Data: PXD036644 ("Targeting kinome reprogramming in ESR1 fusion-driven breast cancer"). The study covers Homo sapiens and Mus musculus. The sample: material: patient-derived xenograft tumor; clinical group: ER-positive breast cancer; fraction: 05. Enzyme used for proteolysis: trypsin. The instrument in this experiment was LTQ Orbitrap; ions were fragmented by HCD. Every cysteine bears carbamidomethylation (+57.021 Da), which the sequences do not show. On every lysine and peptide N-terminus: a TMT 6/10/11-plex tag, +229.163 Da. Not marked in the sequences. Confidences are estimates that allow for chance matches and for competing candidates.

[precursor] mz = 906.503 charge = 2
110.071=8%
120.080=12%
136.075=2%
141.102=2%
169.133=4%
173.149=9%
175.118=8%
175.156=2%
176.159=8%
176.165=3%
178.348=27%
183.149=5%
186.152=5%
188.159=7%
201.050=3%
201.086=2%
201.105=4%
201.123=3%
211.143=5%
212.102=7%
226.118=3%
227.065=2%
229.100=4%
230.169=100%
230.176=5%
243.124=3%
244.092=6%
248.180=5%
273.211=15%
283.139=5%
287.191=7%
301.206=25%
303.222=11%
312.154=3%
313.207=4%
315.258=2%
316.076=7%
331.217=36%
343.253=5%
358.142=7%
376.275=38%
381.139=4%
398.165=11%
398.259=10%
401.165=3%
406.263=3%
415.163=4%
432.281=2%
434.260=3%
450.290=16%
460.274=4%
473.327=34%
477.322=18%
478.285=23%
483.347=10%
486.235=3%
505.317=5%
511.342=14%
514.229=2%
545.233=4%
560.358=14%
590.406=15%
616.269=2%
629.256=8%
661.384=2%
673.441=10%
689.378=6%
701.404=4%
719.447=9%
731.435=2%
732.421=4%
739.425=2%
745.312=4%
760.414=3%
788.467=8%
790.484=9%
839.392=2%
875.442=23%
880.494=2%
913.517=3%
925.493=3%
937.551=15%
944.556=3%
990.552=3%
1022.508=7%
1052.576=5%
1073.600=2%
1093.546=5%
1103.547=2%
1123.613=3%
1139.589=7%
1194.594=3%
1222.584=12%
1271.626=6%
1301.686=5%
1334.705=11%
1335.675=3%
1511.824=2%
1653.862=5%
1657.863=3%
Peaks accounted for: 120.080 -> immonium F | 230.169 -> intact tag | 283.139 -> int. PNA | 303.222 -> a1 | 331.217 -> b1 | 376.275 -> y1 | 398.165 -> int. PNAD | 450.290 -> a2 | 460.274 -> b2-H2O | 477.322 -> y2 | 478.285 -> b2 | 545.233 -> int. PNADF | 590.406 -> y3 | 616.269 -> int. PNADFA | 661.384 -> a4 | 689.378 -> b4 | 719.447 -> y4 | 732.421 -> a5 | 760.414 -> b5 | 790.484 -> y5 | 875.442 -> b6 | 937.551 -> y6 | 1022.508 -> b7 | 1052.576 -> y7 | 1093.546 -> b8 | 1123.613 -> y8 | 1194.594 -> a9 | 1222.584 -> b9 | 1334.705 -> y10 | 1335.675 -> b10
Best hit: TFPNADFAEITK - firm, 99%
Modifications: only the fixed ones
Calculated monoisotopic mass: 1810.9871 Da
Explained intensity: 50%
Protein match: Albumin (Alb, P07724)
Neutral mass: 1810.991 Da